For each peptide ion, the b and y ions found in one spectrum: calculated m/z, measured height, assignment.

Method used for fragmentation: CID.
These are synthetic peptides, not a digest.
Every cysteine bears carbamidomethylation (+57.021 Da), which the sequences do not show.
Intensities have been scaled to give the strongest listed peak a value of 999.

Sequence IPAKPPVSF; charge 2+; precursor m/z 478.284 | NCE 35
mz 166.09 intens 30 "y1"
mz 211.14 intens 30 "b2"
mz 253.12 intens 40 "y2"
mz 373.22 intens 10 "y7++"
mz 395.74 intens 30 "b8++"
mz 410.28 intens 20 "b4"
mz 421.74 intens 999 "y8++"
mz 546.29 intens 30 "y5"
mz 674.39 intens 10 "y6"
mz 703.45 intens 60 "b7"
mz 745.42 intens 110 "y7"
mz 790.48 intens 30 "b8"
mz 842.48 intens 50 "y8"

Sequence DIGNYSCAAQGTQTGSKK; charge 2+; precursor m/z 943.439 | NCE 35
mz 362.24 intens 20 "y3"
mz 400.18 intens 40 "b4"
mz 419.26 intens 50 "y4"
mz 520.31 intens 130 "y5"
mz 563.25 intens 140 "b5"
mz 618.80 intens 30 "y12++"
mz 648.37 intens 70 "y6"
mz 650.28 intens 40 "b6"
mz 662.32 intens 90 "y13++"
mz 743.85 intens 190 "y14++"
mz 749.42 intens 100 "y7"
mz 800.87 intens 170 "y15++"
mz 806.44 intens 589 "y8"
mz 810.31 intens 30 "b7"
mz 829.38 intens 759 "y16++"
mz 870.39 intens 20 "b17++"
mz 881.35 intens 100 "b8"
mz 885.93 intens 999 "y17++"
mz 934.50 intens 659 "y9"
mz 952.38 intens 60 "b9"
mz 1005.53 intens 410 "y10"
mz 1076.57 intens 270 "y11"
mz 1080.44 intens 80 "b10"
mz 1137.46 intens 20 "b11"
mz 1236.60 intens 290 "y12"
mz 1238.51 intens 40 "b12"
mz 1323.63 intens 529 "y13"
mz 1366.57 intens 20 "b13"
mz 1467.62 intens 10 "b14"
mz 1486.70 intens 80 "y14"
mz 1611.67 intens 10 "b16"
mz 1657.76 intens 20 "y16"

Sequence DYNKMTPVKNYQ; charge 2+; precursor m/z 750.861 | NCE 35
mz 279.10 intens 80 "b2"
mz 310.14 intens 140 "y2"
mz 374.70 intens 40 "y6++"
mz 393.14 intens 110 "b3"
mz 424.18 intens 80 "y3"
mz 425.23 intens 20 "y7++"
mz 475.23 intens 80 "b8++"
mz 490.75 intens 20 "y8++"
mz 521.24 intens 190 "b4"
mz 539.27 intens 30 "b9++"
mz 552.28 intens 599 "y4"
mz 554.79 intens 170 "y9++"
mz 596.29 intens 70 "b10++"
mz 611.82 intens 320 "y10++"
mz 651.35 intens 60 "y5"
mz 652.28 intens 460 "b5"
mz 677.83 intens 450 "b11++"
mz 693.35 intens 859 "y11++"
mz 753.32 intens 80 "b6"
mz 849.45 intens 999 "y7"
mz 850.38 intens 370 "b7"
mz 949.44 intens 310 "b8"
mz 980.49 intens 729 "y8"
mz 1077.54 intens 360 "b9"
mz 1108.58 intens 130 "y9"
mz 1191.58 intens 110 "b10"
mz 1222.62 intens 40 "y10"
mz 1354.65 intens 180 "b11"

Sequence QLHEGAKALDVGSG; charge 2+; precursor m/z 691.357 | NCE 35
mz 220.09 intens 43 "y3"
mz 242.15 intens 29 "b2"
mz 319.16 intens 214 "y4"
mz 379.21 intens 100 "b3"
mz 382.71 intens 29 "b7++"
mz 409.22 intens 29 "y9++"
mz 418.22 intens 14 "b8++"
mz 434.19 intens 157 "y5"
mz 437.74 intens 29 "y10++"
mz 474.77 intens 100 "b9++"
mz 502.26 intens 43 "y11++"
mz 508.25 intens 114 "b4"
mz 532.28 intens 171 "b10++"
mz 547.27 intens 171 "y6"
mz 565.27 intens 86 "b5"
mz 570.79 intens 999 "y12++"
mz 581.81 intens 856 "b11++"
mz 610.33 intens 414 "b12++"
mz 618.31 intens 342 "y7"
mz 627.33 intens 157 "y13++"
mz 636.31 intens 514 "b6"
mz 653.84 intens 728 "b13++"
mz 746.40 intens 214 "y8"
mz 764.40 intens 71 "b7"
mz 817.44 intens 114 "y9"
mz 835.44 intens 143 "b8"
mz 874.46 intens 414 "y10"
mz 948.53 intens 285 "b9"
mz 1003.51 intens 314 "y11"
mz 1063.55 intens 271 "b10"
mz 1140.56 intens 257 "y12"
mz 1162.62 intens 43 "b11"

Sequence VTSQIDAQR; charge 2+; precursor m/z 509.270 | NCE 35
mz 175.12 intens 130 "y1"
mz 201.12 intens 296 "b2"
mz 301.67 intens 37 "y5++"
mz 303.18 intens 92 "y2"
mz 365.70 intens 37 "y6++"
mz 374.21 intens 166 "y3"
mz 409.21 intens 592 "y7++"
mz 416.21 intens 148 "b4"
mz 459.74 intens 222 "y8++"
mz 489.24 intens 796 "y4"
mz 529.30 intens 259 "b5"
mz 602.33 intens 537 "y5"
mz 644.33 intens 111 "b6"
mz 715.36 intens 92 "b7"
mz 730.38 intens 204 "y6"
mz 817.42 intens 999 "y7"
mz 843.42 intens 55 "b8"
mz 918.46 intens 55 "y8"

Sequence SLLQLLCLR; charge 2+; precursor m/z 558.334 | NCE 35
mz 175.12 intens 80 "y1"
mz 201.12 intens 160 "b2"
mz 288.20 intens 180 "y2"
mz 314.21 intens 210 "b3"
mz 401.73 intens 60 "y6++"
mz 442.27 intens 200 "b4"
mz 448.23 intens 989 "y3"
mz 458.28 intens 999 "y7++"
mz 514.82 intens 10 "y8++"
mz 668.43 intens 559 "b6"
mz 674.40 intens 709 "y5"
mz 802.46 intens 629 "y6"
mz 828.46 intens 150 "b7"
mz 915.54 intens 300 "y7"
mz 941.55 intens 180 "b8"

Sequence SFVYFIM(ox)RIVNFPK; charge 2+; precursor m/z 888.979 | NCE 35
mz 334.18 intens 55 "b3"
mz 391.23 intens 222 "y3"
mz 497.24 intens 111 "b4"
mz 505.28 intens 166 "y4"
mz 530.77 intens 55 "b8++"
mz 587.31 intens 111 "b9++"
mz 604.35 intens 55 "y5"
mz 644.31 intens 166 "b5"
mz 693.87 intens 111 "b11++"
mz 717.43 intens 166 "y6"
mz 722.39 intens 222 "y11++"
mz 757.39 intens 333 "b6"
mz 767.40 intens 166 "b12++"
mz 815.93 intens 222 "b13++"
mz 845.46 intens 999 "y13++"
mz 873.53 intens 444 "y7"
mz 1020.57 intens 166 "y8"
mz 1060.53 intens 166 "b8"
mz 1133.65 intens 55 "y9"
mz 1173.61 intens 111 "b9"
mz 1272.68 intens 222 "b10"
mz 1280.72 intens 111 "y10"
mz 1386.72 intens 278 "b11"
mz 1533.79 intens 444 "b12"

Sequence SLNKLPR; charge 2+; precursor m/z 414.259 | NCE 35
mz 175.12 intens 60 "y1"
mz 201.12 intens 180 "b2"
mz 257.18 intens 10 "y4++"
mz 272.17 intens 380 "y2"
mz 314.20 intens 999 "y5++"
mz 315.17 intens 50 "b3"
mz 327.20 intens 10 "b6++"
mz 370.74 intens 140 "y6++"
mz 385.26 intens 679 "y3"
mz 443.26 intens 70 "b4"
mz 513.35 intens 360 "y4"
mz 556.35 intens 160 "b5"
mz 627.39 intens 719 "y5"
mz 653.40 intens 20 "b6"

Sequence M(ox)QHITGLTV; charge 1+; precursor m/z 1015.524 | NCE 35
mz 413.16 intens 130 "b3"
mz 490.29 intens 20 "y5"
mz 526.24 intens 300 "b4"
mz 603.37 intens 20 "y6"
mz 627.29 intens 180 "b5"
mz 684.31 intens 170 "b6"
mz 740.43 intens 340 "y7"
mz 797.40 intens 999 "b7"
mz 898.45 intens 460 "b8"